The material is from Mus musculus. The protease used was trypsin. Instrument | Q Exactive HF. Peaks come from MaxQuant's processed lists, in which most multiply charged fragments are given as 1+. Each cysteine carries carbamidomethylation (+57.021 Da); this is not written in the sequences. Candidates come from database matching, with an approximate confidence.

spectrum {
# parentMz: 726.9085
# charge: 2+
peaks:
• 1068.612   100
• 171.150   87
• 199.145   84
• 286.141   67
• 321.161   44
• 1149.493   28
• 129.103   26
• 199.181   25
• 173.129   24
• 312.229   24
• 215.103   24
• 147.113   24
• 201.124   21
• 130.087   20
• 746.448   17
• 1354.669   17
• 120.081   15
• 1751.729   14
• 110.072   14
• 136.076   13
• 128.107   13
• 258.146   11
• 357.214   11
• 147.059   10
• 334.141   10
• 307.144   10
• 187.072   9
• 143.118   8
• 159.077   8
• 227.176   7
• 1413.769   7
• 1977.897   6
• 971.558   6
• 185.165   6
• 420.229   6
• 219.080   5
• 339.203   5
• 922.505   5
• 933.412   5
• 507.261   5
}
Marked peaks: y9 1068.612 | b3 286.141 | y1-18 129.103 | b2 215.103 | y1 147.113 | y1-17 130.087 | y6 746.448 | imm(F) 120.081 | a3 258.146 | y8 971.558 | int. PPQP 420.229 | int. QPL 339.203
Proposed sequence: VDAVPPQPLEFLK (prob. 0.99)
Calculated monoisotopic mass: 1451.8024 Da | Precursor mass error: +0.0 ppm | Protein match: FLYWCH-type zinc finger-containing protein 1 (Flywch1, Q8CI03) | Organism: Mus musculus